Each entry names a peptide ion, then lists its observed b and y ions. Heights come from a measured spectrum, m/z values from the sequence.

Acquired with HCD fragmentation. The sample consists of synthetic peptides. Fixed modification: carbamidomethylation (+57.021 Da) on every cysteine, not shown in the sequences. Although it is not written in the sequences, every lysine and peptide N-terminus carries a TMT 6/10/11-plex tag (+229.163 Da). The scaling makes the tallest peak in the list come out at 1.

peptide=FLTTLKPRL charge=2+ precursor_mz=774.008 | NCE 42
377.239; 1.00 (b1)
385.256; 0.33 (y3)
490.323; 0.44 (b2)
581.884; 0.22 (b6²⁺)
591.370; 0.21 (b3)
692.418; 0.18 (b4)
708.461; 0.10 (b8²⁺)
742.514; 0.20 (y4)
805.502; 0.15 (b5)
855.598; 0.12 (y5)
956.645; 0.15 (y6)
1057.693; 0.42 (y7)
1170.777; 0.29 (y8)

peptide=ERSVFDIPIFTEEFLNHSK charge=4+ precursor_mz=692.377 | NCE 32
300.687; 0.20 (y3²⁺)
357.708; 0.16 (y4²⁺)
376.276; 0.16 (y1)
414.250; 0.08 (y5²⁺)
463.308; 0.44 (y2)
482.258; 1.00 (b6²⁺)
487.785; 0.12 (y6²⁺)
538.801; 0.28 (b7²⁺)
552.306; 0.04 (y7²⁺)
564.305; 0.08 (y12³⁺)
587.327; 0.12 (b8²⁺)
600.367; 0.24 (y3)
643.869; 0.24 (b9²⁺)
667.351; 0.08 (y9²⁺)
714.410; 0.32 (y4)
717.403; 0.16 (b10²⁺)
740.885; 0.16 (y10²⁺)
767.927; 0.08 (b11²⁺)
768.734; 0.08 (b17³⁺)
797.427; 0.04 (y11²⁺)
827.494; 0.08 (y5)
832.448; 0.16 (b12²⁺)
845.954; 0.24 (y12²⁺)
896.970; 0.36 (b13²⁺)
902.496; 0.12 (y13²⁺)
963.510; 0.12 (b6)
970.504; 0.12 (b14²⁺)
1027.046; 0.04 (b15²⁺)
1076.594; 0.08 (b7)
1084.067; 0.04 (b16²⁺)

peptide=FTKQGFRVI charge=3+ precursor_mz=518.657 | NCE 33
132.102; 0.17 (y1)
231.170; 0.25 (y2)
377.239; 0.25 (b1)
418.276; 0.58 (b3²⁺)
478.286; 0.08 (b2)
482.305; 0.67 (b4²⁺)
510.816; 1.00 (b5²⁺)
538.843; 0.17 (y7²⁺)
584.350; 0.58 (b6²⁺)
589.366; 0.50 (y8²⁺)
591.361; 0.17 (y5)
719.420; 0.08 (y6)

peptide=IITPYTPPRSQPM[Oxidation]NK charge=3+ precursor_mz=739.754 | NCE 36
343.254; 1.00 (b1)
367.707; 0.07 (y4²⁺)
376.276; 0.23 (y1)
456.338; 0.71 (b2)
490.319; 0.14 (y2)
557.386; 0.78 (b3)
601.829; 0.02 (y8²⁺)
634.882; 0.10 (b9²⁺)
637.354; 0.02 (y3)
650.356; 0.13 (y9²⁺)
678.398; 0.06 (b10²⁺)
700.880; 0.05 (y10²⁺)
734.407; 0.20 (y4)
742.427; 0.09 (b11²⁺)
782.411; 0.03 (y11²⁺)
817.502; 0.20 (b5)
830.938; 0.36 (y12²⁺)
881.461; 0.19 (y13²⁺)
918.550; 0.40 (b6)
921.493; 0.02 (b14²⁺)
938.003; 0.20 (y14²⁺)
949.497; 0.03 (y6)
1299.704; 0.05 (y9)
1483.847; 0.02 (b11)
1841.978; 0.03 (b14)

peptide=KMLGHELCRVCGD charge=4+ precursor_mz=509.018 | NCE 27
134.045; 0.14 (y1)
191.066; 0.15 (y2)
294.218; 0.02 (b1²⁺)
342.549; 0.41 (b5³⁺)
351.097; 0.12 (y3)
359.738; 0.02 (b2²⁺)
385.563; 0.77 (b6³⁺)
416.280; 0.05 (b3²⁺)
423.258; 0.20 (b7³⁺)
440.194; 0.05 (y7²⁺)
444.791; 0.56 (b4²⁺)
450.165; 0.02 (y4)
476.602; 0.03 (b8³⁺)
513.320; 1.00 (b5²⁺)
528.635; 0.22 (b9³⁺)
561.658; 0.12 (b10³⁺)
573.245; 0.03 (y9²⁺)
577.841; 0.29 (b6²⁺)
606.266; 0.07 (y5)
615.002; 0.23 (b11³⁺)
634.009; 0.19 (b12³⁺)
766.297; 0.34 (y6)
879.381; 0.26 (y7)
888.574; 0.01 (b4)
1008.424; 0.10 (y8)

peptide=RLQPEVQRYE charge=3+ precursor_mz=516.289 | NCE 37
148.060; 0.14 (y1)
193.639; 0.17 (b1²⁺)
250.181; 0.05 (b2²⁺)
311.124; 0.18 (y2)
314.211; 0.22 (b3²⁺)
386.271; 0.07 (b1)
427.258; 0.86 (b5²⁺)
460.727; 0.13 (y7²⁺)
467.225; 0.13 (y3)
476.793; 0.55 (b6²⁺)
499.355; 0.53 (b2)
540.822; 0.53 (b7²⁺)
595.283; 0.58 (y4)
627.414; 0.12 (b3)
694.352; 0.88 (y5)
823.394; 0.41 (y6)
853.509; 0.16 (b5)
920.447; 1.00 (y7)
952.578; 0.06 (b6)
1048.506; 0.08 (y8)
1080.636; 0.05 (b7)
1161.590; 0.07 (y9)

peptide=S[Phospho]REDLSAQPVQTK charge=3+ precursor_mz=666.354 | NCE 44
376.276; 1.00 (y1)
397.169; 0.03 (b1)
399.173; 0.18 (b4²⁺)
455.715; 0.03 (b5²⁺)
477.323; 0.88 (y2)
499.231; 0.04 (b6²⁺)
534.750; 0.03 (b7²⁺)
605.382; 0.67 (y3)
704.450; 0.23 (y4)
801.503; 0.34 (y5)

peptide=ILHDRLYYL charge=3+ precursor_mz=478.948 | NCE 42
132.102; 0.20 (y1)
295.165; 0.04 (y2)
297.202; 0.06 (b3²⁺)
343.254; 0.50 (b1)
354.716; 0.12 (b4²⁺)
432.766; 1.00 (b5²⁺)
456.338; 0.42 (b2)
489.308; 0.17 (b6²⁺)
570.840; 0.11 (b7²⁺)
593.397; 0.06 (b3)
708.424; 0.16 (b4)
727.414; 0.03 (y5)
842.441; 0.04 (y6)

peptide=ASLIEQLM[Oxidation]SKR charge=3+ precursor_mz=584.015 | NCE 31
504.297; 0.50 (y6²⁺)
614.407; 0.50 (b4)
743.450; 1.00 (b5)
871.509; 0.50 (b6)

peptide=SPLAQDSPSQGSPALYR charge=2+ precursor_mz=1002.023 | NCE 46
175.119; 0.66 (y1)
317.202; 1.00 (b1)
338.182; 0.15 (y2)
414.255; 0.09 (b2)
451.266; 0.09 (y3)
522.303; 0.03 (y4)
527.339; 0.47 (b3)
598.376; 0.25 (b4)
619.356; 0.24 (y5)
706.388; 0.08 (y6)
726.435; 0.09 (b5)
763.410; 0.12 (y7)
841.462; 0.22 (b6)
891.468; 0.04 (y8)
928.494; 0.11 (b7)
978.500; 0.06 (y9)
1075.553; 0.10 (y10)
1162.585; 0.20 (y11)

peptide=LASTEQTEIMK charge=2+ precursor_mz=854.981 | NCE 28
343.254; 1.00 (b1)
376.276; 0.75 (y1)
414.291; 0.75 (b2)
501.323; 0.25 (b3)
507.316; 0.75 (y2)
602.371; 0.25 (b4)
620.400; 0.50 (y3)
731.414; 0.50 (b5)
749.443; 0.25 (y4)
850.491; 0.25 (y5)
859.472; 0.25 (b6)
978.549; 0.25 (y6)
1089.562; 0.50 (b8)
1202.647; 0.25 (b9)
1295.671; 0.25 (y9)
1366.708; 0.25 (y10)

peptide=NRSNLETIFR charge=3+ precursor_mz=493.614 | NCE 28
175.119; 0.62 (y1)
250.661; 0.15 (b2²⁺)
294.177; 0.09 (b3²⁺)
322.187; 0.13 (y2)
351.198; 0.13 (b4²⁺)
407.740; 0.05 (b5²⁺)
435.271; 0.14 (y3)
472.262; 0.36 (b6²⁺)
522.785; 0.70 (b7²⁺)
536.319; 0.58 (y4)
579.327; 1.00 (b8²⁺)
652.862; 0.69 (b9²⁺)
665.362; 0.34 (y5)
778.446; 0.09 (y6)
892.489; 0.06 (y7)
979.521; 0.06 (y8)

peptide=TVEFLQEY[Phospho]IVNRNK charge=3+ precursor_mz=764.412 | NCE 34
323.714; 0.31 (y3²⁺)
331.218; 0.72 (b1)
376.276; 0.97 (y1)
380.735; 1.00 (y4²⁺)
430.286; 0.78 (b2)
486.811; 0.19 (y6²⁺)
490.319; 0.65 (y2)
559.329; 0.89 (b3)
608.326; 0.96 (y7²⁺)
646.420; 0.05 (y3)
672.847; 0.29 (y8²⁺)
706.397; 0.88 (b4)
760.463; 0.20 (y4)
793.419; 0.44 (y10²⁺)
819.481; 0.82 (b5)
859.531; 0.09 (y5)
866.953; 0.63 (y11²⁺)
901.458; 0.28 (b12²⁺)
931.474; 0.29 (y12²⁺)
947.540; 0.37 (b6)
958.479; 0.19 (b13²⁺)
972.615; 0.09 (y6)
981.008; 0.45 (y13²⁺)
1076.583; 0.32 (b7)
1319.612; 0.07 (b8)